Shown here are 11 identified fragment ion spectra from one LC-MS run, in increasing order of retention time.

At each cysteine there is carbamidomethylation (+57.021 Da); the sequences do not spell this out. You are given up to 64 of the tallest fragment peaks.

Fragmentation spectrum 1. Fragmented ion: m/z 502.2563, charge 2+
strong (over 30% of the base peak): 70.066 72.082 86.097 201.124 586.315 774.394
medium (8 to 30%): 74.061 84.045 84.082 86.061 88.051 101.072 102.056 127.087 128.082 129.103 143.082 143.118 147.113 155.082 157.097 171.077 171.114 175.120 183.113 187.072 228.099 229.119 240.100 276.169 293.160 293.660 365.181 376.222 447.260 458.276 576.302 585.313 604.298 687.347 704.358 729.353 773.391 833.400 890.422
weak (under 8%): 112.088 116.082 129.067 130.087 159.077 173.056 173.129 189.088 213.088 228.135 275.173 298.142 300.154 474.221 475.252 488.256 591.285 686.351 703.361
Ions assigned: 147.113 is y1, 275.173 is y2, 376.222 is y3, 447.260 is y4, 576.302 is y5, 704.358 is y6, 833.400 is y7, 890.422 is y8, 171.114 is b2, 300.154 is b3, 729.353 is b7, 129.103 is y1-18, 130.087 is y1-17, 686.351 is y6-18, 687.347 is y6-17, 143.118 is a2, 74.061 is imm. T, 84.045 is imm. E-18, 84.082 is imm. K-17, 86.097 is imm. L/I, 101.072 is imm. Q, 102.056 is imm. E
Sequence: LGEQEATQK - firm
Calculated monoisotopic mass: 1002.4982 Da
Backbone bonds with an ion: 8 of 8
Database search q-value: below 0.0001

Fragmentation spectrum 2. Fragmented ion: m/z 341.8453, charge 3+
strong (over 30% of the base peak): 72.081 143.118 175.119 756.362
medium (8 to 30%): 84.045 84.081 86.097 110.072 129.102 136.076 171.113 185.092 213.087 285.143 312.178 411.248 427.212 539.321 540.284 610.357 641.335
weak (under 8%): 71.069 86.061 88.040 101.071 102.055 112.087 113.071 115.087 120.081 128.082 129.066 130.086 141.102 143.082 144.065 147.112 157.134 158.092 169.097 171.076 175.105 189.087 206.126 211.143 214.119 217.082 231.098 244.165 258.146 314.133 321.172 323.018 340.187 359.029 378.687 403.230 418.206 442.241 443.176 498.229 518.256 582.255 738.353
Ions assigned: 175.119 is y1, 312.178 is y2, 411.248 is y3, 206.126 is y3^2+, 540.284 is y4, 641.335 is y5, 321.172 is y5^2+, 756.362 is y6, 378.687 is y6^2+, 427.212 is y7^2+, 285.143 is y7^3+, 171.113 is b2, 158.092 is y1-17, 738.353 is y6-18, 418.206 is y7-18^2+, 143.118 is a2, 141.102 is internal AP-28, 169.097 is internal AP, 185.092 is internal PD-28, 189.087 is internal DT-28, 213.087 is internal PD, 217.082 is internal DT, 231.098 is internal TE, 314.133 is internal PDT, 443.176 is internal PDTE, 72.081 is imm. V, 84.045 is imm. E-18, 88.040 is imm. D, 102.055 is imm. E, 110.072 is imm. H, 112.087 is imm. R-17
Sequence: VAPDTEVHR - firm
Calculated monoisotopic mass: 1022.5145 Da
Backbone bonds with an ion: 7 of 8
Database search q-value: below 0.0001

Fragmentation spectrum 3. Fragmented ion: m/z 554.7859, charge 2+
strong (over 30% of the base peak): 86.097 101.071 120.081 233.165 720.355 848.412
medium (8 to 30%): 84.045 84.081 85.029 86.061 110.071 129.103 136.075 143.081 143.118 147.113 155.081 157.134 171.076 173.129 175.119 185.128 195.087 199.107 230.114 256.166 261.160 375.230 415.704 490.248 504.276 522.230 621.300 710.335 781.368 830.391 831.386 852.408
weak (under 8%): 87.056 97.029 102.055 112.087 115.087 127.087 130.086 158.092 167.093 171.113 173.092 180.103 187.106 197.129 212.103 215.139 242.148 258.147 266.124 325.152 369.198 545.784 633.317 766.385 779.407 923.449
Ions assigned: 175.119 is y1, 375.230 is y3, 504.276 is y4, 633.317 is y5, 720.355 is y6, 848.412 is y7, 261.160 is b2, 158.092 is y1-17, 830.391 is y7-18, 831.386 is y7-17, 415.704 is y7-18^2+, 233.165 is a2, 545.784 is prec-18^2+, 242.148 is internal LQ, 84.045 is imm. E-18, 86.097 is imm. L/I, 101.071 is imm. Q, 102.055 is imm. E, 112.087 is imm. R-17, 120.081 is imm. F
Sequence: FLQSEETVR - firm
Calculated monoisotopic mass: 1107.5560 Da
Backbone bonds with an ion: 6 of 8
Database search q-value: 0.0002

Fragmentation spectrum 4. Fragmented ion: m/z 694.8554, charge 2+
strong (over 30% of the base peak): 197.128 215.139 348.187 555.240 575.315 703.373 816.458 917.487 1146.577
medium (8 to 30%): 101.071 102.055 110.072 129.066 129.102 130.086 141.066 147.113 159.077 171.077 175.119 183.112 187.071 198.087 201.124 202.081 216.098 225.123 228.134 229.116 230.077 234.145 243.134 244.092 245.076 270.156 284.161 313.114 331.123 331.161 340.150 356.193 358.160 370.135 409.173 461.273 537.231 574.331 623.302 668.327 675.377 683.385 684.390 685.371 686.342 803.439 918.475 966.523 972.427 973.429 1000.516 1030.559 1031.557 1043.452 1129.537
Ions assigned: 147.113 is y1, 234.145 is y2, 348.187 is y3, 461.273 is y4, 575.315 is y5, 703.373 is y6, 816.458 is y7, 1031.557 is y9, 1146.577 is y10, 243.134 is b2, 358.160 is b3, 686.342 is b6, 129.102 is y1-18, 130.086 is y1-17, 331.161 is y3-17, 225.123 is b2-18, 340.150 is b3-18, 555.240 is b5-18, 668.327 is b6-18, 102.055 is a1, 215.139 is a2, 198.087 is internal NT-18, 201.124 is internal ID-28, 202.081 is internal NS, 216.098 is internal NT, 228.134 is internal NI, 229.116 is internal ID, 230.077 is internal DN, 313.114 is internal DNT-18, 331.123 is internal DNT, 356.193 is internal LQN, 101.071 is imm. Q
Sequence: EIDNTLQNINSK - firm
Calculated monoisotopic mass: 1387.6943 Da
Backbone bonds with an ion: 9 of 11
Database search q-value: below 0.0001

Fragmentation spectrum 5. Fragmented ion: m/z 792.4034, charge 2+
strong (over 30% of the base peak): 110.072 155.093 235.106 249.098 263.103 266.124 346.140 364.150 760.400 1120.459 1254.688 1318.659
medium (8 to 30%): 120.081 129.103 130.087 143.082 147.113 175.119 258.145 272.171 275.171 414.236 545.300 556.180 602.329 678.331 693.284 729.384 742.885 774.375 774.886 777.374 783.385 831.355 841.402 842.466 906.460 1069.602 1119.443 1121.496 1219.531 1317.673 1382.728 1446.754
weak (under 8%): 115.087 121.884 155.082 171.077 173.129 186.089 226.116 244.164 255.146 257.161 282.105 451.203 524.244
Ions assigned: 175.119 is y1, 272.171 is y2, 545.300 is y5, 906.460 is y8, 1318.659 is y12, 1446.754 is y13, 266.124 is b2, 451.203 is b4, 678.331 is b6, 255.146 is y2-17, 729.384 is y7-64, 842.466 is y8-64, 1069.602 is y10-64, 1382.728 is y13-64, 249.098 is b2-17, 774.375 is b7-17, 760.400 is prec-64^2+, 783.385 is prec-18^2+, 110.072 is imm. H
Sequence: HQGQNLLTM[Oxidation]TTAPR - firm
Calculated monoisotopic mass: 1582.7886 Da
Backbone bonds with an ion: 7 of 13
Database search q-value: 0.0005

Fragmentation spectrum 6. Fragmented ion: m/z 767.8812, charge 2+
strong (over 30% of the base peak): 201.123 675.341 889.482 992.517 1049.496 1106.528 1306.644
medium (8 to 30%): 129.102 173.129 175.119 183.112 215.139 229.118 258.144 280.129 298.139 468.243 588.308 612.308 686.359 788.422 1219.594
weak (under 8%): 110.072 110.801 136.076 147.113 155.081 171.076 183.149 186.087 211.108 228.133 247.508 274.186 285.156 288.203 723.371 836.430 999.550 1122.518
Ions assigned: 175.119 is y1, 274.186 is y2, 588.308 is y5, 675.341 is y6, 788.422 is y7, 889.482 is y8, 1049.496 is y9, 1106.528 is y10, 1219.594 is y11, 1306.644 is y12, 229.118 is b2, 211.108 is b2-18, 298.139 is b3-18, 468.243 is b5-18, 201.123 is a2, 186.087 is internal GQ, 215.139 is internal TL, 258.144 is internal SLG
Sequence: EVSLGCTLSGQEVR - firm
Calculated monoisotopic mass: 1533.7457 Da
Backbone bonds with an ion: 10 of 13
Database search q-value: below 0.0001

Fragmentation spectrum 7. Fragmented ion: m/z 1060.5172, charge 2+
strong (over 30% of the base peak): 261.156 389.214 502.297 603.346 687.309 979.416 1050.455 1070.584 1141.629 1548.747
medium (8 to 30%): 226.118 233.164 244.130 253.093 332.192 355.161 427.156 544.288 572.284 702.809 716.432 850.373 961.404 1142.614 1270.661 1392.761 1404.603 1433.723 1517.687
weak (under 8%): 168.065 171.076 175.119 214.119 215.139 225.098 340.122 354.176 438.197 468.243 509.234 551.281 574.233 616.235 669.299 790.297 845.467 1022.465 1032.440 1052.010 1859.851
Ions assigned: 332.192 is y3, 389.214 is y4, 502.297 is y5, 603.346 is y6, 716.432 is y7, 845.467 is y8, 1070.584 is y10, 1141.629 is y11, 1270.661 is y12, 1433.723 is y13, 1548.747 is y14, 261.156 is b2, 572.284 is b5, 687.309 is b6, 850.373 is b7, 979.416 is b8, 1050.455 is b9, 1404.603 is b12, 702.809 is b12^2+, 1517.687 is b13, 244.130 is y2-17, 669.299 is b6-18, 961.404 is b8-18, 1032.440 is b9-18, 233.164 is a2, 544.288 is a5, 1052.010 is prec-17^2+, 215.139 is internal IT, 225.098 is internal SH, 226.118 is internal PQ, 253.093 is internal HD, 340.122 is internal SHD, 355.161 is internal PQE, 427.156 is internal SSHD, 468.243 is internal PQEI
Sequence: LFSSHDYEAPQEITLGANK - firm
Calculated monoisotopic mass: 2119.0222 Da
Backbone bonds with an ion: 12 of 18
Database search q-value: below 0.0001

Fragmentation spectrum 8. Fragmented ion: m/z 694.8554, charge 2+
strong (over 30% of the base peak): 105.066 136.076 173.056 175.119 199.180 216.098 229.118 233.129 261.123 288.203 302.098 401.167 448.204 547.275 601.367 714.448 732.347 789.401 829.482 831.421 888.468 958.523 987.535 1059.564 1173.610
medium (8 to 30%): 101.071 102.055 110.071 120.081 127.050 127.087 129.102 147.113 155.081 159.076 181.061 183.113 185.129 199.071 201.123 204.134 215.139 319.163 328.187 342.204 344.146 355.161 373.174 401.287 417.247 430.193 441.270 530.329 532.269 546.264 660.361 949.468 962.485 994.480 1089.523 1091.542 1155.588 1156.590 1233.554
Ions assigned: 175.119 is y1, 288.203 is y2, 401.287 is y3, 530.329 is y4, 601.367 is y5, 714.448 is y6, 829.482 is y7, 958.523 is y8, 1059.564 is y9, 1173.610 is y10, 216.098 is b2, 1156.590 is y10-17, 199.071 is b2-17, 101.071 is imm. Q, 102.055 is imm. E
Sequence: SQNTEDLAELIR - firm
Calculated monoisotopic mass: 1387.6943 Da
Backbone bonds with an ion: 10 of 11
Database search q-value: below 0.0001

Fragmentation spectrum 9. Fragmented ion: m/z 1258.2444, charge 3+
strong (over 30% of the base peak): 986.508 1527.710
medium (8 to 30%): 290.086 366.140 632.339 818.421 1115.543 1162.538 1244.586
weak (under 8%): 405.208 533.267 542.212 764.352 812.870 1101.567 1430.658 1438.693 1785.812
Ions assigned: 405.208 is y3, 533.267 is y4, 632.339 is y5, 818.421 is y6, 986.508 is y8, 1115.543 is y9, 1244.586 is y10, 1430.658 is y12, 1527.710 is y13, 764.352 is y13^2+, 1785.812 is y15, 1162.538 is b10, 1438.693 is b12, 812.870 is b14^2+, 542.212 is internal PGEEE
Sequence: NKDGYVQVEEYIADLYSEEPGEEEPAWVQTER - good
Calculated monoisotopic mass: 3771.7064 Da
Backbone bonds with an ion: 13 of 31
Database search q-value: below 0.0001

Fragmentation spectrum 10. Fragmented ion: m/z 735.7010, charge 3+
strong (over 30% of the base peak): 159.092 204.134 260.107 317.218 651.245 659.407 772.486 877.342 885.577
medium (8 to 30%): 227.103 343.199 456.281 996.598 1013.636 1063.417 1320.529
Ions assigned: 204.134 is y2, 317.218 is y3, 659.407 is y6, 772.486 is y7, 885.577 is y8, 1013.636 is y9, 260.107 is b2, 651.245 is b5, 877.342 is b7, 1063.417 is b8, 1320.529 is b10, 996.598 is y9-17, 227.103 is internal PE, 343.199 is internal ITQ, 456.281 is internal QLIT, 159.092 is imm. W
Sequence: VCFEDPEWEQLITQLLGK - firm
Calculated monoisotopic mass: 2204.0824 Da
Backbone bonds with an ion: 10 of 17
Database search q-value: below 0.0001

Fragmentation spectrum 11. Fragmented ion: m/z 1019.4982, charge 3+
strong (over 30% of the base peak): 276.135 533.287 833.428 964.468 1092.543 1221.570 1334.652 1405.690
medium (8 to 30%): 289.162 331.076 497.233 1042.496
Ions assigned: 289.162 is y3, 533.287 is y5, 833.428 is y8, 964.468 is y9, 1092.543 is y10, 1221.570 is y11, 1334.652 is y12, 1405.690 is y13, 276.135 is b3, 1042.496 is b9, 497.233 is internal PEAAQ
Sequence: GFAFVEYEVPEAAQLALEQMNSVMLGGR - good
Calculated monoisotopic mass: 3055.4783 Da
Backbone bonds with an ion: 10 of 27
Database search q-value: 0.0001

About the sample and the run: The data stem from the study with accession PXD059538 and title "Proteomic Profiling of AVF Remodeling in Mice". The origin of the sample is Mus musculus. Sample conditions: material: inferior vena cava tissue; time: postoperative day 7. The proteins were cleaved with trypsin. The mass spectrometer was Q Exactive HF.